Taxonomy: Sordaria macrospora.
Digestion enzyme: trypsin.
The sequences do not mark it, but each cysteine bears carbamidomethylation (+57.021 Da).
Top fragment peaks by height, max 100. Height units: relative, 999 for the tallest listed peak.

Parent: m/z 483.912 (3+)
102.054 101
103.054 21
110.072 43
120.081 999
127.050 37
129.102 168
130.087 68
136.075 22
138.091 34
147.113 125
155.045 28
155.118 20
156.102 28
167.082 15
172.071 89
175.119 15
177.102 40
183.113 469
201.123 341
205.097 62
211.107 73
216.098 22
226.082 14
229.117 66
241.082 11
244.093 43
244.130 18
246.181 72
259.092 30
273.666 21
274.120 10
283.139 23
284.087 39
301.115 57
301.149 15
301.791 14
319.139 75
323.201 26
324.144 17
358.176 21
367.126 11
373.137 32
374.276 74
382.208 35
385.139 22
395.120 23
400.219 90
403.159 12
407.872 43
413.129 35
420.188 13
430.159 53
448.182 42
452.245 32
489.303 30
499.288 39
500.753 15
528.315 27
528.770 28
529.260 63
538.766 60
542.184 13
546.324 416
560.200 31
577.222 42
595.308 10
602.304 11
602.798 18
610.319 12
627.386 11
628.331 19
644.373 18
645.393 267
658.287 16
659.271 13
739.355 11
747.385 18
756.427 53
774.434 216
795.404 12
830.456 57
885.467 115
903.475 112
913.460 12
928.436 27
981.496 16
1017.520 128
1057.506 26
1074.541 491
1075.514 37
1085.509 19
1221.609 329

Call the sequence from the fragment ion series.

With a charge of 3+, the precursor at m/z 483.912 amounts to 1448.714 Da as a neutral molecule.

Reading from the C-terminal end, the y series starts at water plus a proton (19.018):
y1 147.113: +128.095 = K
y2 246.181: +99.068 = V
y3 374.276: +128.095 = K
y4 489.303: +115.027 = D
y5 546.324: +57.021 = G
y6 645.393: +99.069 = V
y7 774.434: +129.041 = E
y8 903.475: +129.041 = E
y9 1017.520: +114.045 = N
y10 1074.541: +57.021 = G
y11 1221.609: +147.068 = F
Going from the last y ion to the whole peptide (MH+): 228.11 = possibly D + L/I, or E + V, or M + P

Partial sequence: {228.11}FGNEEVGDKVK.

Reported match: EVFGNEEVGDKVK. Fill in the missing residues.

EV accounts for the 228.11 gap (calc. 228.111).
Calculated mass 1448.715 Da; observed 1448.714 Da.

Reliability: very high, 99%
Fragment ions: 147.113 [y1] | 246.181 [y2] | 374.276 [y3] | 489.303 [y4] | 546.324 [y5] | 273.666 [y5^2+] | 645.393 [y6] | 323.201 [y6^2+] | 774.434 [y7] | 903.475 [y8] | 452.245 [y8^2+] | 1017.520 [y9] | 1074.541 [y10] | 1221.609 [y11] | 407.872 [y11^3+] | 229.117 [b2] | 129.102 [y1-H2O] | 130.087 [y1-NH3] | 528.315 [y5-H2O] | 627.386 [y6-H2O] | 756.427 [y7-H2O] | 885.467 [y8-H2O] | 500.753 [y9-NH3^2+] | 1057.506 [y10-NH3] | 528.770 [y10-H2O^2+] | 529.260 [y10-NH3^2+] | 602.304 [y11-H2O^2+] | 602.798 [y11-NH3^2+] | 211.107 [b2-H2O] | 358.176 [b3-H2O] | 658.287 [b6-H2O] | 659.271 [b6-NH3] | 102.054 [a1] | 201.123 [a2] | 172.071 [int. GN] | 177.102 [int. FG-CO] | 205.097 [int. FG] | 216.098 [int. NE-CO] | 226.082 [int. NE-H2O] | 241.082 [int. EE-H2O] | 244.093 [int. NE] | 244.130 [int. DK] | 259.092 [int. EE] | 301.115 [int. GNE] | 301.149 [int. GDK] | 319.139 [int. FGN] | 373.137 [int. NEE] | 400.219 [int. VGDK] | 430.159 [int. GNEE] | 448.182 [int. FGNE] | 120.081 [Imm-F]